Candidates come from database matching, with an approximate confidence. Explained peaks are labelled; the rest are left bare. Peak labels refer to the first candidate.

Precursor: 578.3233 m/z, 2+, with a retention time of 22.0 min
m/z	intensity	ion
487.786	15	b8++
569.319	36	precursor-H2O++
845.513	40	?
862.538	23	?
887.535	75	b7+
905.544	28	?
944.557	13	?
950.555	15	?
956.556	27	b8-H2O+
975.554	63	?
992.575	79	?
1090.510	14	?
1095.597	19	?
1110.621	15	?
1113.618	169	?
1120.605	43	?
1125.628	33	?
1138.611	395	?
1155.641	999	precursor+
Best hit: ALYARRRSY
Probability correct: 90%
Chemical formula: C51H82N18O13 | Precursor error: +1.0 ppm | Intensity explained: 55% | Protein match: Bax inhibitor 1 (TMBIM6, P55061) | Taxon: Homo sapiens | Observed mass: 1154.632 Da

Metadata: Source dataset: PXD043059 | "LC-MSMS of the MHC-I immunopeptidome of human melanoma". Sample source (organism): Homo sapiens. Conditions of this sample: extract: MHC class I immunoprecipitated peptides. Undigested sample; no protease applied. MS used: orbitrap.